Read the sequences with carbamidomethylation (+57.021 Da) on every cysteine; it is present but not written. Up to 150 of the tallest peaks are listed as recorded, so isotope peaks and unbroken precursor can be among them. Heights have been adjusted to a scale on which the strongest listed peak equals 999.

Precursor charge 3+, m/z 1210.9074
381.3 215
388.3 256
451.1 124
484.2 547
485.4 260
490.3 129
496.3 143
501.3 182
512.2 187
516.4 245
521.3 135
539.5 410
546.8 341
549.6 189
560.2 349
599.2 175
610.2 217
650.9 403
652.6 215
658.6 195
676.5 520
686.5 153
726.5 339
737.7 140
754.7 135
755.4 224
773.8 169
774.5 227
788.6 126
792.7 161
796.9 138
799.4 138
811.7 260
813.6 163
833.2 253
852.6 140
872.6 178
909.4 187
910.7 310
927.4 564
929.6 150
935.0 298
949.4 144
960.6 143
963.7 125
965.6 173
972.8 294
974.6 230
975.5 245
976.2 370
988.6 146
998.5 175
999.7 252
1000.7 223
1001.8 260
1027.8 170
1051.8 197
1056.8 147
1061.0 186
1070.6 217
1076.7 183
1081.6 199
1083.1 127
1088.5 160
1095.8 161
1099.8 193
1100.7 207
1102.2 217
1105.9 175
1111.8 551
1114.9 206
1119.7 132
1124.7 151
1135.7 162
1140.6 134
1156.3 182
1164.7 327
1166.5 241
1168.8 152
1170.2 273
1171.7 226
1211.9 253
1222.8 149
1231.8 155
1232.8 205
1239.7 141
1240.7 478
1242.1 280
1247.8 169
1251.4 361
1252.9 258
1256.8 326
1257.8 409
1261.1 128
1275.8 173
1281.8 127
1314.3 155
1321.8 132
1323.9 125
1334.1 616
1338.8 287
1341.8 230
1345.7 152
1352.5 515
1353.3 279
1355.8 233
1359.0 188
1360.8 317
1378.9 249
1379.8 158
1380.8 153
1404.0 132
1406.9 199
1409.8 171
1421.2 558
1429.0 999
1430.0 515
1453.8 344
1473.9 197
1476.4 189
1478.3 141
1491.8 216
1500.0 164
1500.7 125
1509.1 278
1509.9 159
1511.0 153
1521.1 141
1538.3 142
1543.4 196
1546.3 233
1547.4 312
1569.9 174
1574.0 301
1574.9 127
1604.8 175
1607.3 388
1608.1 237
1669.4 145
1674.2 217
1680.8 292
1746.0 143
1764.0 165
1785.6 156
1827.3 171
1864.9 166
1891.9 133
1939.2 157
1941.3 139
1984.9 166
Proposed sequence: LRVDKNSWQEGDTYACVVMHEALHNHYTQK with an M+1 precursor
P(correct): 70%
Could also be: none
Fragment matches: 484.2: b4, 539.5: y4, 676.5: y5, 726.5: b6, 813.6: b7, 927.4: y7, 999.7: b8, 1111.8: y9, 1239.7: b10-NH3, 1240.7: y10, 1256.8: b10, 1352.5: b23(2+), 1421.2: b24(2+), 1429.0: b12, 1430.0: b12 13C, 1546.3: b26(2+), 1574.0: y26(2+), 1680.8: y28(2+), 1764.0: b15

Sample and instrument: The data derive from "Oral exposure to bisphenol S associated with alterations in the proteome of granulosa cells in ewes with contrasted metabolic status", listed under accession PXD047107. Taxon: Ovis aries. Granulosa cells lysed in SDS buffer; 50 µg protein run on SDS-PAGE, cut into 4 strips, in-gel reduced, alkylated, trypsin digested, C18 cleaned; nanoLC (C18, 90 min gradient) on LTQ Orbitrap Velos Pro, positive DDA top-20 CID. Conditions of this sample: strain: Ile-de-France; material: granulosa cells from preovulatory follicles; fraction: gel band 3. Cleaved with trypsin. The measurements were made on LTQ Orbitrap Velos. Low-resolution MS/MS; allow 0.5 m/z on fragment masses.